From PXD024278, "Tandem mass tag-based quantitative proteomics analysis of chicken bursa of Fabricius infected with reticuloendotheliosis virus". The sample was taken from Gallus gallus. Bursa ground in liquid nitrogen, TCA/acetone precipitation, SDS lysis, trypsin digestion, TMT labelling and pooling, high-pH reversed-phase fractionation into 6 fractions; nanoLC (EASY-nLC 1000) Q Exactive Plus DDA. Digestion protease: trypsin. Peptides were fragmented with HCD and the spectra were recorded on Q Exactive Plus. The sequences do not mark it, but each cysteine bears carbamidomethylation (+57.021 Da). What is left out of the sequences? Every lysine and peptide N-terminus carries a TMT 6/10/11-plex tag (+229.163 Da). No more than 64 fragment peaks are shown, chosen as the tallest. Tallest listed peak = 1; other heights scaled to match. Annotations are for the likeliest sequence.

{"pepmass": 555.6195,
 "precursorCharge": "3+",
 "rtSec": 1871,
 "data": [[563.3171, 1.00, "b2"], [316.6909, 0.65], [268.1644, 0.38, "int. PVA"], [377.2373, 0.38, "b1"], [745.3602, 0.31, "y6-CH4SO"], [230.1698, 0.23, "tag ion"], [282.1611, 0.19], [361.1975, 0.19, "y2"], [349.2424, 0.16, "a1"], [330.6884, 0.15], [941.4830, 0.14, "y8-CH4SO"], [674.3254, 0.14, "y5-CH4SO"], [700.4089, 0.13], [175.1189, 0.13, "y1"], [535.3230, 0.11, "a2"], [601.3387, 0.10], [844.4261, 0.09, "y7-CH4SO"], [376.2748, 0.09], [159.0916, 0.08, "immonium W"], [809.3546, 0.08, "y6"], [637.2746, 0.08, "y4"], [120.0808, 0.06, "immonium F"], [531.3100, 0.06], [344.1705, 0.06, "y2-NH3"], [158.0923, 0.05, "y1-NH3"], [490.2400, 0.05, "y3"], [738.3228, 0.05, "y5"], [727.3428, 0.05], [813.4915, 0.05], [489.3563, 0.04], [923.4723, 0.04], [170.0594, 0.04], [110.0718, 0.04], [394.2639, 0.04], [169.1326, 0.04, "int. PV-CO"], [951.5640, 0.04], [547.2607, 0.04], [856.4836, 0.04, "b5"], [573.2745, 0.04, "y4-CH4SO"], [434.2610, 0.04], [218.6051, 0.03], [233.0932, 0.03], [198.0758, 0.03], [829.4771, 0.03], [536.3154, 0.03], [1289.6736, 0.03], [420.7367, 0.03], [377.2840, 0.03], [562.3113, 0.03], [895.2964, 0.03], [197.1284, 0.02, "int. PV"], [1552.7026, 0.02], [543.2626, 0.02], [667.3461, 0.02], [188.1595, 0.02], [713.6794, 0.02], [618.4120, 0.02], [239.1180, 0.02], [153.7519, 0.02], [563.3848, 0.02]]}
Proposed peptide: FWPPVATM[Oxidation]EWR (high, 99%)
Chemical formula: C77[13C]4H114N17[15N]O18S; Calculated monoisotopic mass: 1663.8384 Da; Precursor mass error: -1.0 ppm; Share of listed intensity explained: 63%; Backbone bonds with an ion: 8 of 10; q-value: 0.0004; Observed mass: 1663.837 Da; Order not shown by the fragments: P3-V5